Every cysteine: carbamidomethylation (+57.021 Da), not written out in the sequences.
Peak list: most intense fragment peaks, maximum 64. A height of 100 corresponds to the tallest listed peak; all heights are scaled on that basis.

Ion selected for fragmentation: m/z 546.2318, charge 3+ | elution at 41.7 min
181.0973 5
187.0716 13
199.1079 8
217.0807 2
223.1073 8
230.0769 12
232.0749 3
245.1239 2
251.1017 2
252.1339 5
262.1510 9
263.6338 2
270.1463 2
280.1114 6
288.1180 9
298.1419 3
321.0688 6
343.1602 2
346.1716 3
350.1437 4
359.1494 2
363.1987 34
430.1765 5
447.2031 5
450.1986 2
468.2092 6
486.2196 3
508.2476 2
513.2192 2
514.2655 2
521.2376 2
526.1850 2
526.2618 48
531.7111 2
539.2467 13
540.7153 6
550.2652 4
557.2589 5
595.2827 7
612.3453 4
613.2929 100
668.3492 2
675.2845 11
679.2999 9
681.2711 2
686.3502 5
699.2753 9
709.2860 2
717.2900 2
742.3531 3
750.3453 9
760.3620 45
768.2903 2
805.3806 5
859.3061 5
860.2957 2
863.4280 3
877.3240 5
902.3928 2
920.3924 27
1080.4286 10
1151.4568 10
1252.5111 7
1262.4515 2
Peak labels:
  181.0973 int(TP-H2O)
  187.0716 b2
  199.1079 int(TP)
  217.0807 int(DT)
  223.1073 int(SY-CO)
  232.0749 int(AC)
  245.1239 y2-NH3
  251.1017 int(SY)
  252.1339 int(PTA-H2O)
  262.1510 y2
  263.6338 y4^2+
  270.1463 int(PTA)
  288.1180 b3
  298.1419 y5-H2O^2+
  321.0688 int(CC)
  346.1716 y3-NH3
  363.1987 y3
  430.1765 int(PTAC)
  468.2092 b5-H2O
  486.2196 b5
  508.2476 y4-H2O
  526.2618 y4
  531.7111 y8-H2O^2+
  539.2467 b6-H2O
  540.7153 y8^2+
  557.2589 b6
  595.2827 y5-H2O
  613.2929 y5
  675.2845 y11^2+
  699.2753 b7-H2O
  717.2900 b7
  742.3531 y6-H2O
  760.3620 y6
  859.3061 b8-H2O
  877.3240 b8
  902.3928 y7-H2O
  920.3924 y7
  1080.4286 y8
  1151.4568 y9
  1252.5111 y10
First choice: ADTPTACCFSYTSR 0.99
Calculated mass: 1635.6657 Da
Precursor mass error: +4.8 ppm
Matched intensity: 83%
Backbone bonds with an ion: 11 of 13
Order taken from the database: A1-D2, S13-R14

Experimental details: Derived from Homo sapiens. Sample details: material: exosomes (extracellular vesicles) from AML blasts; clinical group: acute myeloid leukemia; method: LC-MS/MS, Q Exactive. MS/MS fragmentation: HCD.